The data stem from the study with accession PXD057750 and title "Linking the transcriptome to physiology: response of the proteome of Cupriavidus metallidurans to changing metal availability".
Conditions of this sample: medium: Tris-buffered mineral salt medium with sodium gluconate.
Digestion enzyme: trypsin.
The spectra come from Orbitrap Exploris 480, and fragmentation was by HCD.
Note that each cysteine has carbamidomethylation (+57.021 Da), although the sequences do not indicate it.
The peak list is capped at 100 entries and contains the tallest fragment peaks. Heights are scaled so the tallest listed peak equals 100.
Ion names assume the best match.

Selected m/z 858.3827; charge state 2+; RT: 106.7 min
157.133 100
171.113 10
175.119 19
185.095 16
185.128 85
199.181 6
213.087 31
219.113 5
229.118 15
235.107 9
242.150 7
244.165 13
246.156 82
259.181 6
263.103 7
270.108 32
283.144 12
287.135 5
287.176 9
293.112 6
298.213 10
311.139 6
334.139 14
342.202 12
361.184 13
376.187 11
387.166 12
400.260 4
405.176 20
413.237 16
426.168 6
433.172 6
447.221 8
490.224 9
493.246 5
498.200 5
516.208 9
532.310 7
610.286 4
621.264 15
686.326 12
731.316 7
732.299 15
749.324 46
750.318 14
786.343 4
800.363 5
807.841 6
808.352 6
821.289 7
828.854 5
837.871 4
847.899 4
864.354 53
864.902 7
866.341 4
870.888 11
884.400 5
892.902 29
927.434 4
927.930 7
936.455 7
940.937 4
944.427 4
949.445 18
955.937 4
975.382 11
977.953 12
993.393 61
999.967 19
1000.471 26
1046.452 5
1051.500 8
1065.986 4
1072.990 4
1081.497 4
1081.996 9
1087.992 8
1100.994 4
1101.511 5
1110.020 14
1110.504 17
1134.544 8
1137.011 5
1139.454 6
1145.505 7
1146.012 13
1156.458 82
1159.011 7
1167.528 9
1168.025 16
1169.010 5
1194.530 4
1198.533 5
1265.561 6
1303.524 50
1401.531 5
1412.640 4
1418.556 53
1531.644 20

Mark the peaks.
175.119  y1
246.156  y2
361.184  y3
490.224  y4
621.264  y5
749.324  y6
864.354  y7
993.393  y8
1156.458  y9
1303.524  y10
1418.556  y11
1531.644  y12
185.128  b2
298.213  b3
413.237  b4
731.316  y6-H2O
732.299  y6-NH3
975.382  y8-H2O
1401.531  y11-NH3
157.133  a2
229.118  internal-LD
235.107  internal-DF-CO
263.103  internal-DF
283.144  internal-FY-CO
293.112  internal-YE
311.139  internal-FY
342.202  internal-LLD
376.187  internal-LDF
426.168  internal-DFY

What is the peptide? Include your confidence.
{"ALLDFYEDQMEDAR": "99%"}

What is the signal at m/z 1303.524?
m/z 1303.524 is due to y10, that is, the last 10 residues (FYEDQMEDAR), charge 1+.

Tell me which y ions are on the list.
y1, y2, y3, y4, y5, y6, y7, y8, y9, y10, y11 and y12.

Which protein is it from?
Isocitrate dehydrogenase [NADP] (icdA, Q1LGX5), residues 233 to 246.